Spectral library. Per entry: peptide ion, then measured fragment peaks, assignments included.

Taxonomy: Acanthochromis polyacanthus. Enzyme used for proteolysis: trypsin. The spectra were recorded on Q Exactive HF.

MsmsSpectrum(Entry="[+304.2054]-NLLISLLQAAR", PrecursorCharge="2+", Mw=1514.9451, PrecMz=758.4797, peaks=[(101.071,8,"imm. Q"),(136.076,8),(139.086,15),(141.093,8),(141.104,11),(143.100,24),(145.102,4),(145.111,23),(147.109,21),(149.116,12),(157.096,4),(158.093,10,"y1-NH3"),(161.111,15),(165.118,7),(166.102,7),(175.119,46,"y1"),(201.183,64),(203.184,19),(205.190,23),(219.194,39),(221.194,9),(223.201,15),(227.103,3),(229.129,6,"y2-NH3"),(242.149,7),(253.081,6),(255.086,7),(257.093,11),(299.062,7),(300.166,6,"y3-NH3"),(305.208,17),(314.153,8),(317.195,5,"y3"),(342.129,8),(391.257,7,"a1"),(404.278,6),(418.296,7),(419.253,80,"b1"),(420.246,13),(445.251,7,"y4"),(451.317,23),(504.344,16,"a2"),(532.337,39,"b2"),(533.333,7),(558.335,8,"y5"),(617.422,7,"a3"),(622.315,6),(645.423,29,"b3"),(785.391,3),(827.521,7,"b5-H2O"),(845.545,6,"b5"),(871.539,39,"y8"),(958.611,7,"b6"),(984.618,37,"y9"),(994.603,6),(1097.701,31,"y10"),(1107.678,6),(1194.714,8),(1211.749,100),(1297.771,10),(1369.840,8),(1371.859,13),(1372.843,7),(1375.842,10)])
Estimated probability: 99%

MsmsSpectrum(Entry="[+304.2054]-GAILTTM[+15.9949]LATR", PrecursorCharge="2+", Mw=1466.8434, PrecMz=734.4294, peaks=[(101.071,12),(110.072,18),(112.087,12,"imm. R-NH3"),(136.076,13),(139.087,15),(141.093,9),(141.103,20),(143.100,39),(145.100,9),(145.111,30),(147.108,29),(149.116,15),(157.097,10),(158.080,11),(158.093,9,"y1-NH3"),(159.104,11),(160.088,49),(161.111,44),(162.095,35),(163.098,47),(163.112,9),(165.117,18),(166.102,42),(175.119,74,"y1"),(187.090,13),(201.183,100),(203.184,14),(205.190,24),(219.194,59),(221.195,9),(223.200,15),(255.086,10),(257.094,8),(259.094,7),(259.139,10,"y2-NH3"),(265.141,7),(305.211,31,"tag ion"),(323.219,10),(362.232,32,"b1"),(404.279,16),(405.275,17,"a2"),(418.296,16),(433.269,34,"b2"),(434.257,11),(451.315,24),(517.304,14),(518.365,8,"a3"),(546.356,26,"b3"),(548.372,7),(631.467,15),(659.441,10,"b4"),(702.429,71,"prec-CH4SO++"),(745.421,12,"y7-CH4SO"),(858.508,17,"y8-CH4SO"),(922.516,10,"y8"),(971.591,10,"y9-CH4SO"),(972.608,7),(1042.631,12,"y10-CH4SO"),(1099.646,79),(1101.669,8),(1163.656,23),(1185.671,13),(1259.762,12),(1263.775,8)])
Estimated probability: 99%

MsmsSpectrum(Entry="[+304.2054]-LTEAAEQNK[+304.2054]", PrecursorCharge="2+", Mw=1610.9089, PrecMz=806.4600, peaks=[(139.087,21),(141.091,17),(141.104,18),(143.100,43),(145.110,38),(147.108,39),(149.117,22),(157.097,4),(159.104,10),(160.088,10),(161.110,16),(163.098,16),(165.118,9),(166.102,4),(184.095,3),(188.110,9),(201.183,100),(203.184,35),(205.190,36),(212.791,3),(219.194,64),(221.194,23),(223.201,26),(305.211,36,"tag ion"),(323.221,3),(362.232,8),(388.284,4),(390.297,9,"a1"),(418.293,57,"b1"),(420.233,4),(451.315,41,"y1"),(489.261,13),(491.272,9),(501.331,4,"b2-H2O"),(519.339,9,"b2"),(538.345,3),(565.354,13,"y2"),(630.369,4,"b3-H2O"),(648.384,20,"b3"),(676.390,4,"y3-NH3"),(715.354,4),(719.427,17,"b4"),(783.376,3),(790.463,14,"b5"),(822.460,10,"y4"),(893.497,10,"y5"),(919.502,11,"b6"),(964.535,8,"y6"),(1002.468,3),(1047.555,12,"b7"),(1073.496,4),(1093.570,3,"y7"),(1161.587,11,"b8"),(1194.617,20,"y8"),(1288.615,3),(1289.648,3),(1290.663,4),(1306.645,19),(1307.696,48),(1309.646,8),(1392.668,4),(1393.702,10),(1466.762,4),(1467.799,4)])
Estimated probability: 99%

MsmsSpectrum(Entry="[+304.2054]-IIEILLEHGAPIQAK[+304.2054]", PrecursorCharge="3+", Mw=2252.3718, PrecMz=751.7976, peaks=[(102.056,8,"imm. E"),(110.072,100,"imm. H"),(136.076,6),(139.087,18),(141.092,5),(141.103,8),(143.100,36),(145.110,31),(147.108,29),(149.117,16),(157.096,6),(160.088,4),(161.111,20),(162.094,4),(163.098,5),(165.118,5),(166.102,4),(175.119,19),(183.149,12),(185.128,4),(195.087,22,"int. HG"),(197.130,4),(201.183,74),(203.184,16),(205.190,28),(211.145,7),(219.194,56),(221.194,7),(223.200,19),(243.133,6,"int. IE"),(248.116,6),(266.125,13,"int. HGA"),(304.303,4),(305.211,27,"tag ion"),(323.219,5),(324.129,4,"int. EHG"),(339.202,5,"int. PIQ"),(356.217,4,"int. IEI"),(404.279,16),(410.239,5,"int. APIQ"),(418.293,53,"b1"),(451.315,42,"y1"),(522.352,19,"y2"),(531.380,17,"b2"),(548.371,14),(633.388,8,"b8++"),(637.723,5),(650.415,12,"y3"),(655.726,5),(660.422,33,"b3"),(773.503,34,"b4"),(860.545,69,"y5"),(886.588,34,"b5"),(909.470,5),(931.589,7,"y6"),(980.494,28),(988.609,22,"y7"),(999.662,21,"b6"),(1093.576,14),(1125.650,5,"y8"),(1128.715,30,"b7")])
Estimated probability: 99%

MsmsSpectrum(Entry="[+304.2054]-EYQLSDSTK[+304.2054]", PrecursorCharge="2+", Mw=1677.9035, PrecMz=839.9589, peaks=[(101.088,3),(136.076,4,"imm. Y"),(139.087,14),(141.093,3),(141.103,16),(143.100,26),(145.110,26),(147.108,21),(149.117,16),(157.097,5),(159.104,3),(161.111,8),(163.098,3),(165.118,7),(188.111,4),(201.183,100),(203.184,14),(205.191,33),(219.194,64),(221.194,9),(223.201,19),(251.142,6),(292.130,4),(305.211,16,"tag ion"),(334.182,3),(403.204,3),(406.259,7,"a1"),(433.257,4),(434.254,73,"b1"),(451.317,28,"y1"),(468.277,3),(489.267,3),(552.366,7,"y2"),(569.322,9,"a2"),(583.305,4),(597.318,25,"b2"),(614.351,5),(639.396,27,"y3"),(697.377,7,"a3"),(724.391,3),(725.376,38,"b3"),(754.421,6,"y4"),(810.462,6),(842.451,5),(907.490,4,"b5-H2O"),(925.495,5,"b5"),(941.469,3),(954.541,10,"y6"),(996.461,3),(1022.520,3,"b6-H2O"),(1040.517,21,"b6"),(1065.575,4,"y7-NH3"),(1082.601,5,"y7"),(1127.560,4,"b7"),(1210.599,4,"b8-H2O"),(1228.620,3),(1245.664,15,"y8"),(1309.591,3),(1356.697,6),(1374.707,34),(1460.730,7),(1530.808,3),(1534.808,5),(1538.834,3)])
Estimated probability: 99%